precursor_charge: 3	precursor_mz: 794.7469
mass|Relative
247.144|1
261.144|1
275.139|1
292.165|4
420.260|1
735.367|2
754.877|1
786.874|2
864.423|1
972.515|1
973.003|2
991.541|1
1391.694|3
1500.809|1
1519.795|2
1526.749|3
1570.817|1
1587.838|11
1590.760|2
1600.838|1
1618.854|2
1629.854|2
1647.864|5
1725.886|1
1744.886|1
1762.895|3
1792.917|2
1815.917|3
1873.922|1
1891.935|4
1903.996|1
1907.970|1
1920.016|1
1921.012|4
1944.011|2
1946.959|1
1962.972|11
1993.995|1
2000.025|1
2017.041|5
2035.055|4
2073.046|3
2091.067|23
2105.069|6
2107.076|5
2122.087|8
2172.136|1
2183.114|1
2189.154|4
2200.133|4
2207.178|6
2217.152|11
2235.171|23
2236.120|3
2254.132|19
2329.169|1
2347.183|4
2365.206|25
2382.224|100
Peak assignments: 261.144 is y2; 275.139 is b2-NH3; 292.165 is b2; 420.260 is b3; 735.367 is b6; 991.541 is y9; 1391.694 is b11; 1500.809 is y13-H2O; 1519.795 is b12; 1600.838 is b13-H2O; 1618.854 is b13; 1629.854 is y14-H2O; 1647.864 is y14; 1744.886 is y15-H2O; 1762.895 is y15; 1792.917 is b15; 1873.922 is y16-H2O; 1891.935 is y16; 1903.996 is b16-NH3; 1921.012 is b16; 1962.972 is y17; 2017.041 is b17-H2O; 2035.055 is b17; 2073.046 is y18-H2O; 2091.067 is y18; 2105.069 is b18-NH3; 2122.087 is b18; 2207.178 is a19; 2217.152 is b19-H2O; 2235.171 is b19; 2236.120 is y19-H2O; 2254.132 is y19; 2382.224 is parent
Peptide: KYKAEDEKQRDKVSSKNSLE (confidence 0.99)
Mods: none
Molecular formula: C100H168N30O37
Monoisotopic mass: 2381.2187 Da
Error: +0.1 ppm
Backbone bonds with an ion: 14 of 19
Protein: Heat shock cognate 71 kDa protein (HSPA8, P11142)
Measured neutral mass: 2381.219 Da
Residues the ladder does not order: E7-D11

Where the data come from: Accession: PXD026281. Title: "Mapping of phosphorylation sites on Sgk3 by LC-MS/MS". The specimen is from Homo sapiens. Recorded for this sample: strain: HEK 293T cells (expression host); material: purified recombinant Sgk3 protein; extract: GluC digest. Cleaved with Glu-C. Instrument: Q Exactive. Processing: isotope clusters collapsed and converted to charge 1; other peaks left as measured.